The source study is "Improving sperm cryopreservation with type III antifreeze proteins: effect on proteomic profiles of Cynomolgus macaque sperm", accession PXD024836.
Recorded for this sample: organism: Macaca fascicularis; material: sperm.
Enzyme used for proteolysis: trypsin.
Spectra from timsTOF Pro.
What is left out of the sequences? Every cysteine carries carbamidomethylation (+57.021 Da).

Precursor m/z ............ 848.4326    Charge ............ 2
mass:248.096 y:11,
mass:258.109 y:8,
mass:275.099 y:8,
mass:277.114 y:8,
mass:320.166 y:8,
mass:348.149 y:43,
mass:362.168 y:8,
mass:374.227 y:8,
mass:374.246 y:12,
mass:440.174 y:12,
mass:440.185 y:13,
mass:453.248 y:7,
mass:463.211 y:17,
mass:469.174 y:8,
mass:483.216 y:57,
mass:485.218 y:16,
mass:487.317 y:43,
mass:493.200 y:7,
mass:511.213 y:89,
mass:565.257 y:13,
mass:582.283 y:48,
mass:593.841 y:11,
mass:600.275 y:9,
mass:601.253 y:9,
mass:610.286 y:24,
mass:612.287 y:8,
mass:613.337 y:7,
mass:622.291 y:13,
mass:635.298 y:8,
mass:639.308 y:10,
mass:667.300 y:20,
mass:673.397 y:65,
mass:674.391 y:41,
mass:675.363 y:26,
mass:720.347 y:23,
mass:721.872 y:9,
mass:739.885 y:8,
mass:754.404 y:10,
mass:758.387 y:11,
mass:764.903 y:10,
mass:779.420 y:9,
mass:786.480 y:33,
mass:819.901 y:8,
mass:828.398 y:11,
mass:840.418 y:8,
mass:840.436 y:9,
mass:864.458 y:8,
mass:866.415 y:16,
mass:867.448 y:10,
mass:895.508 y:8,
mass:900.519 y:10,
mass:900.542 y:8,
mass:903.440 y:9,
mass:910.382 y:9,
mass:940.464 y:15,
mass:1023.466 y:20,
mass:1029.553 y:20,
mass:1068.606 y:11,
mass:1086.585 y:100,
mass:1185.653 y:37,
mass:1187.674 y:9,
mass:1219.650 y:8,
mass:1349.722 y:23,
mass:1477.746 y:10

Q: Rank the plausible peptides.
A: AFEYVGENIWLGGIK
Reliability: 0.99
Not ruled out: n/a

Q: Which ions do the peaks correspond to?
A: {"277.11": "int FE", "348.15": "b3", "440.17": "int FEY", "483.22": "a4", "487.32": "y5", "493.20": "b4-H2O", "511.21": "b4", "582.28": "a5", "610.29": "b5", "639.31": "a6", "667.30": "b6", "673.40": "y6", "786.48": "y7", "900.52": "y8", "910.38": "b8", "1023.47": "b9", "1029.55": "y9", "1086.59": "y10", "1185.65": "y11", "1477.75": "y13"}

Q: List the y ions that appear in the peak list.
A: y5, y6, y7, y8, y9, y10, y11 and y13.

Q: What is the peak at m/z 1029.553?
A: It is y9 at m/z 1029.553: the last 9 residues (ENIWLGGIK), charge 1+.